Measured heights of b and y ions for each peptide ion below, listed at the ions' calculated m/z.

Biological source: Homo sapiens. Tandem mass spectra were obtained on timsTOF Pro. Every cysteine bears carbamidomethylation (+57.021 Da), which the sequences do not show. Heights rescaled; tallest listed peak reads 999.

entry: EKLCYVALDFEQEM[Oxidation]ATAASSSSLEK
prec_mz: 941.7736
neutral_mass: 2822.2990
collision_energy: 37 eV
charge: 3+
mz: [599.785,864.428,886.897,1065.499,664.306,980.446,728.335,1274.583,1092.539,1015.965,813.379,531.260,922.416,793.391,923.904,476.271,1051.527,977.512,980.490,808.405,694.323,1327.605,879.442,972.940,1198.562,650.336,737.368,684.829]
rel: [999,752,752,696,689,607,600,582,569,563,544,519,512,474,474,436,411,398,392,386,373,367,354,348,348,310,183,152]
assignment: ["y12++","b7","b14++","y20++","y13++","y18++","y14++","b23++","b9","y19++","b13++","b4","b15++","b6","y17++","y4","y11","b8","y10","y8","b5","y13","y9","b16++","y12","y6","y7","b11++"]

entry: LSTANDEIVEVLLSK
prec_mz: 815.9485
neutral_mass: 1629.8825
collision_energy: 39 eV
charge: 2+
mz: [460.313,602.278,302.171,1430.774,787.492,1029.619,1329.726,559.381,1144.646,900.576,487.251,347.229,688.424,1171.584,731.321,844.405,943.473]
rel: [999,723,686,668,650,576,576,539,509,496,466,435,417,380,343,331,208]
assignment: ["y4","b6","b3","y13","y7","y9","y12","y5","y10","y8","b5","y3","y6","b11","b7","b8","b9"]

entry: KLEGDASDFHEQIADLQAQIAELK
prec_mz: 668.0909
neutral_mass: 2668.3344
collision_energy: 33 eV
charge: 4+
mz: [772.456,701.419,735.847,573.361,460.277,828.879,543.277,984.969,260.197,371.229,679.305,615.275,550.754,900.515,949.450,386.732,1312.747,389.239,816.373,771.365,1205.580,885.421,614.314,1100.501,963.442,701.346,1048.998,1128.626,1199.663,1013.599,1229.543]
rel: [999,483,440,414,313,284,270,265,254,250,231,224,223,223,200,150,137,132,132,130,130,115,110,107,102,99,92,68,49,45,15]
assignment: ["y7","y6","b13++","y5","y4","b15++","b5","b18++","y2","b3","b12++","b11++","b10++","y8","b17++","y7++","y12","y3","b8","b14++","b22++","b16++","b6","b10","b9","b7","b19++","y10","y11","y9","b11"]

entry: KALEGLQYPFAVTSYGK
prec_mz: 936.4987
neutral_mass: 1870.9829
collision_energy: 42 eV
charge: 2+
mz: [555.277,612.372,903.493,454.230,1132.567,740.430,499.287,872.451,367.198,654.346,1317.720,969.504,442.266,1430.731,1260.626,1672.858]
rel: [999,935,893,800,794,765,737,680,673,638,524,496,453,326,276,191]
assignment: ["y5","b6","b8","y4","y10","b7","b5","y8","y3","y6","b12","y9","b4","y13","y11","y15"]

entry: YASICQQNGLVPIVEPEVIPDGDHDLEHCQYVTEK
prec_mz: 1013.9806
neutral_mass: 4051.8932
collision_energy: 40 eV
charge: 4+
mz: [1305.095,435.224,1191.039,1193.526,1255.561,1028.458,476.271,1410.163,851.372,1306.610,639.335,723.313,1135.520,971.915,1234.589,1022.436]
rel: [999,901,722,696,678,615,571,544,517,490,419,401,392,366,259,98]
assignment: ["y22++","b4","y20++","y9","y21++","y17++","y4","y24++","b7","y10","y5","b6","b10","y16++","b11","b9"]

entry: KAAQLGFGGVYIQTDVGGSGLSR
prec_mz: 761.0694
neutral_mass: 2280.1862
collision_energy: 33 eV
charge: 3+
mz: [847.427,546.795,538.770,474.741,1205.668,775.404,576.310,881.960,1092.584,929.520,716.409,569.341,773.430,633.331,948.474,595.312,732.400,1076.533,519.289]
rel: [999,942,744,725,719,630,560,554,509,484,477,426,426,420,382,293,293,293,274]
assignment: ["y9","b11++","y11++","y10++","b12","b15++","y6","b18++","b11","b10","b7","b6","b8","y7","y10","y12++","y8","y11","y5"]

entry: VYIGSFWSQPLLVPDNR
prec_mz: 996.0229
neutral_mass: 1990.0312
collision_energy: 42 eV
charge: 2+
mz: [501.242,1068.515,923.531,600.310,1391.736,1138.621,667.345,1051.589,433.245,1324.701,289.162,713.394,263.139,1587.857,853.424,1615.823,826.478,404.189]
rel: [999,618,591,552,517,505,424,295,291,276,257,249,225,222,214,190,148,39]
assignment: ["y4","b9","y8","y5","b12","y10","b6","y9","b4","y11","y2","y6","b2","b14","b7","y14","y7","y3"]

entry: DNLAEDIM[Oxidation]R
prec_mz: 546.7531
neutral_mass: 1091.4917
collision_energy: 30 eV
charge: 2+
mz: [750.345,679.308,230.077,863.429,435.238,343.161,550.265,543.241,658.268,414.198]
rel: [999,382,292,249,169,144,113,96,95,73]
assignment: ["y6","y5","b2","y7","y3","b3","y4","b5","b6","b4"]

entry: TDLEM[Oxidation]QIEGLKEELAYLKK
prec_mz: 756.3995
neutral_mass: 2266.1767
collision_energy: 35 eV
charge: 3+
mz: [847.387,767.448,831.477,734.303,864.519,969.516,459.209,1083.572,551.355,904.995,622.392,735.476,1026.058,1420.805]
rel: [999,979,864,793,683,638,619,554,406,374,361,284,200,155]
assignment: ["b7","y13++","y14++","b6","y7","y16++","b4","y18++","y4","y15++","y5","y6","y17++","y12"]

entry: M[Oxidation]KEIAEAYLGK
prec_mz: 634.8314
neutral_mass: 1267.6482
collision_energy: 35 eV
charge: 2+
mz: [480.282,718.344,864.483,317.218,518.264,276.138,680.361,751.398,589.301,405.180,551.319,789.381,993.525,952.444,1121.620]
rel: [999,895,791,756,708,659,618,611,513,506,506,506,500,381,236]
assignment: ["y4","b6","y8","y3","b4","b2","y6","y7","b5","b3","y5","b7","y9","b8","y10"]